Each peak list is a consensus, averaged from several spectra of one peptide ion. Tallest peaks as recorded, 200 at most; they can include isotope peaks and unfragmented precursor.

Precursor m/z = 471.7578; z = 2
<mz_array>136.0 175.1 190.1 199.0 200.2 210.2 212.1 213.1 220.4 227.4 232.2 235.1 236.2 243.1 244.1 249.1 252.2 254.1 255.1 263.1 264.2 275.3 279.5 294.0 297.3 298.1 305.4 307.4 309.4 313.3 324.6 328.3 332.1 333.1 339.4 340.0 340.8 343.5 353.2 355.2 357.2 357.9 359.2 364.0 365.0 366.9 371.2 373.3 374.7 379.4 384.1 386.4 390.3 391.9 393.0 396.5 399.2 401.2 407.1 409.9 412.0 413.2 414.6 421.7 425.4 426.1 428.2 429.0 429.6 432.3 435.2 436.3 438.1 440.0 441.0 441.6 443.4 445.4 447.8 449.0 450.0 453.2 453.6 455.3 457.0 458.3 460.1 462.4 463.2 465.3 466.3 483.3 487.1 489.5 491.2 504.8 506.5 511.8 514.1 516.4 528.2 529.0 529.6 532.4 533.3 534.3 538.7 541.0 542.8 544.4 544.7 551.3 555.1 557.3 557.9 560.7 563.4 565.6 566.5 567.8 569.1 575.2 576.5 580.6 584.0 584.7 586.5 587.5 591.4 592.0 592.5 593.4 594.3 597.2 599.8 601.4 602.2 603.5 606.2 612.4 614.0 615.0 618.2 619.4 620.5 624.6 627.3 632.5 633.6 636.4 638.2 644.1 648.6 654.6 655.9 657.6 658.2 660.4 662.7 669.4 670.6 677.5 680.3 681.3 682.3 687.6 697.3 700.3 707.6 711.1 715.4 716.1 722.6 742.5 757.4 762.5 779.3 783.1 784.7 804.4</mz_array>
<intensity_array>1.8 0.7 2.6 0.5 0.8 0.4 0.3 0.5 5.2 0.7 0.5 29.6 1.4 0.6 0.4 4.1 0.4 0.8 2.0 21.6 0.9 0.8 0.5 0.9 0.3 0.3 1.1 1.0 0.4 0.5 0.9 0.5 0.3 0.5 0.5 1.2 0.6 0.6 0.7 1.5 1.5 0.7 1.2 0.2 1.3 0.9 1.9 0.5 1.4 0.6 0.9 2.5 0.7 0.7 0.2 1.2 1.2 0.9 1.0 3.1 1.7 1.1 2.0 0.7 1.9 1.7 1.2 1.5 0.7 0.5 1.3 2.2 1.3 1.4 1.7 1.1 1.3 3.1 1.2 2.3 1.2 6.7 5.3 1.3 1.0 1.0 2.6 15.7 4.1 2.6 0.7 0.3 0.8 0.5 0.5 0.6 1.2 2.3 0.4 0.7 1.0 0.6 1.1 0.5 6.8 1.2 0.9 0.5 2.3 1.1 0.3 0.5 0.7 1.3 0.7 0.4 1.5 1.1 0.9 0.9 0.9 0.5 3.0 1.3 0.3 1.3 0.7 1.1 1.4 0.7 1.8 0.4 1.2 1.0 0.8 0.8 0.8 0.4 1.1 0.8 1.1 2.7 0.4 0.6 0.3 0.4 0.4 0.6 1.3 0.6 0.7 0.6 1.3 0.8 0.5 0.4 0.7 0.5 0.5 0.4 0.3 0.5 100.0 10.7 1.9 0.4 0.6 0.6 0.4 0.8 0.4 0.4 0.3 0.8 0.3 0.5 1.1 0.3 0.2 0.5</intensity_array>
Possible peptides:
1) YVFFPAAK - probable
Theoretical neutral mass: 941.5011 Da
Source protein: Uncharacterized protein C21C3.14c (SPBC21C3.14c, Q9P7L0)
Location: 203-210
Species: Schizosaccharomyces pombe
Order not shown by the fragments: Y1-V2, F4-K8
Peak assignments: 235.1 [a2], 263.1 [b2], 462.4 [precursor-H2O++], 533.3 [y5], 534.3 [y5 isotope], 680.3 [y6], 681.3 [y6 isotope]

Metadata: In terms of species, the sample is from Schizosaccharomyces pombe. Ions fragmented via CID. Expect fragment mass errors of up to 0.5 m/z.